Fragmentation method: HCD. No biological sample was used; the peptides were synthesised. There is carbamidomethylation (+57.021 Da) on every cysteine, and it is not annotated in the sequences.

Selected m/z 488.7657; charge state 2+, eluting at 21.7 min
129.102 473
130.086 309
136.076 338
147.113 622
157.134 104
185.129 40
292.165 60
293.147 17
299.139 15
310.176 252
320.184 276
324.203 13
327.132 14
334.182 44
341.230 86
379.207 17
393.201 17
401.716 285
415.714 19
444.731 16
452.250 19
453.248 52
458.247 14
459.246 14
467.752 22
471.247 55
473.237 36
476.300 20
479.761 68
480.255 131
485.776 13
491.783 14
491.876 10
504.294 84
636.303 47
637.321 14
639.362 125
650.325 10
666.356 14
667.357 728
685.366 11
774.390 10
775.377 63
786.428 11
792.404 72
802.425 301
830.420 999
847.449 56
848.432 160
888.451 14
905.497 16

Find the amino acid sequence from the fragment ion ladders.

The precursor at m/z 488.7657, charge 2+, has a neutral mass of 975.517 Da.

In the y series, reading runs from the C-terminus and begins at water plus a proton (19.018):
y1 147.113: +128.095 = K
y2 310.176: +163.063 = Y
y3 473.237: +163.061 = Y
y4 636.303: +163.066 = Y
y5 792.404: +156.101 = R
y6 905.497: +113.093 = L/I
Taking the last y ion from MH+ leaves 71.03 = A

Start at 1.007 (a proton) and follow the b series from the N-terminus:
b2 185.129: +184.122 = possibly A + L/I
b3 341.230: +156.101 = R
b4 504.294: +163.064 = Y
b5 667.357: +163.063 = Y
b6 830.420: +163.063 = Y
MH+ less water exceeds the last b ion by 128.09, corresponding to K

The match is ALRYYYK (calculated mass 975.518 Da). Caveat: nothing in these steps tells L from I.

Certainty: secure
Fragment matches:
m/z 147.113: y1
m/z 310.176: y2
m/z 473.237: y3
m/z 636.303: y4
m/z 792.404: y5
m/z 905.497: y6
m/z 453.248: y6 2+
m/z 185.129: b2
m/z 341.230: b3
m/z 504.294: b4
m/z 667.357: b5
m/z 334.182: b5 2+
m/z 830.420: b6
m/z 415.714: b6 2+
m/z 129.102: y1-H2O
m/z 130.086: y1-NH3
m/z 292.165: y2-H2O
m/z 293.147: y2-NH3
m/z 775.377: y5-NH3
m/z 444.731: y6-NH3 2+
m/z 324.203: b3-NH3
m/z 650.325: b5-NH3
m/z 157.134: a2
m/z 476.300: a4
m/z 639.362: a5
m/z 802.425: a6
m/z 479.761: precursor-H2O 2+
m/z 480.255: precursor-NH3 2+
m/z 299.139: internal YY-CO
m/z 327.132: internal YY
m/z 136.076: imm Y